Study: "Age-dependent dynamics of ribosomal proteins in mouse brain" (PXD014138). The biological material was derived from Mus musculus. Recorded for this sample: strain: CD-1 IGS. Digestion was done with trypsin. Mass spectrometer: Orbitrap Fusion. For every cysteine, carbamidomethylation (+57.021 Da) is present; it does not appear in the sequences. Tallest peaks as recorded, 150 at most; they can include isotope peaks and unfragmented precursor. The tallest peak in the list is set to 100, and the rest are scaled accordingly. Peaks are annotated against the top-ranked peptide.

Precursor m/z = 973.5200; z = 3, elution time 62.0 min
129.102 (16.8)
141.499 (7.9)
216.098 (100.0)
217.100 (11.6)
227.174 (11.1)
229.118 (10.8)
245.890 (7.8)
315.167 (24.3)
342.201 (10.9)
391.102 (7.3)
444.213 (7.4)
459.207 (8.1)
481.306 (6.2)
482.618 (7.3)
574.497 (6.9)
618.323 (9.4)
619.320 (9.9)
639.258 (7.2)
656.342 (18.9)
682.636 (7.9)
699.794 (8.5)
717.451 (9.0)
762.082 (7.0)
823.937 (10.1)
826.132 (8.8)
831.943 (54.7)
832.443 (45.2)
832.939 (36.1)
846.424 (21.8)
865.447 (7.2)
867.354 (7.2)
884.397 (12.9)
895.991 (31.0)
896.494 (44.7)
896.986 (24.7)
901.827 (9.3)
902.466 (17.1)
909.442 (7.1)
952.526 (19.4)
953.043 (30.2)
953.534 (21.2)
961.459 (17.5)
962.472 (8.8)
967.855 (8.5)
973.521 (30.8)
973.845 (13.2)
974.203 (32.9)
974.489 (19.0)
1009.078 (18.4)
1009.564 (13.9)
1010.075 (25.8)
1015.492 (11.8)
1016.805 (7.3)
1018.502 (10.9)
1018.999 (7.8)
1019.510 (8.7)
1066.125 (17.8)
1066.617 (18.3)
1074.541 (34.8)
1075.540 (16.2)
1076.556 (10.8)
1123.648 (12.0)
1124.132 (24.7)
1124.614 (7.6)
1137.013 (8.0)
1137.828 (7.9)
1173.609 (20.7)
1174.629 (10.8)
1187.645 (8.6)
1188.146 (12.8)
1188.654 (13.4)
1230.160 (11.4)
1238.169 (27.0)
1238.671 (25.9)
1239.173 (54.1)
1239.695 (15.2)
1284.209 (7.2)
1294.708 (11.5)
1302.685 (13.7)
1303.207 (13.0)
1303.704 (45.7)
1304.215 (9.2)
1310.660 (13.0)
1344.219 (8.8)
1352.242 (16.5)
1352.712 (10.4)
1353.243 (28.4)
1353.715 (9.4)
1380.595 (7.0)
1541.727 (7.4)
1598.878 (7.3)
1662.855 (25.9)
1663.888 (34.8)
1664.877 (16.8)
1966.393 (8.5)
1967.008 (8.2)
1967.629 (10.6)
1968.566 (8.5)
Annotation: 618.323 is y5, 846.424 is y7 +ID, 961.459 is y8 +D, 1074.541 is y9 +I, 1173.609 is y10 +V, 1310.660 is y11 +H, 1662.855 is y15, 831.943 is y15++, 895.991 is y16++ +K, 952.526 is y17++ +L, 1009.078 is y18++ +I, 1187.645 is y21++ +EDL, 1238.169 is y22++ +T, 1302.685 is y23++ +E, 1352.242 is y24++ +V, 901.827 is y24+++, 216.098 is b2 +SQ, 315.167 is b3 +V, 444.213 is b4 +E, 1015.492 is b9, 129.102 is y1-H2O, 884.397 is b8-H2O, 967.855 is precursor-NH3+++, 973.521 is precursor+++, 342.201 is internal DLI, 459.207 is internal VETE, 217.100 is b2 iso1, 832.443 is y15++ iso1, 832.939 is y15++ iso2, 896.494 is y16++ iso1, 1075.540 is y9 iso1, 1188.146 is y21++ iso1, 1188.654 is y21++ iso2, 1238.671 is y22++ iso1, 1239.173 is y22++ iso2
Call: SQVETEDLILKPGVVHVIDIDRGEEK
P(correct): 99%
Close rivals: none
Calculated mass: 2917.5397 Da
Error: -0.5 ppm
Bond coverage: 14 of 25
Source protein: Aquaporin-4 (Aqp4, P55088)
Organism: Mus musculus
Stretches of unproven order: S1-Q2, E6-L8, P12-V15, I20-D21, R22-K26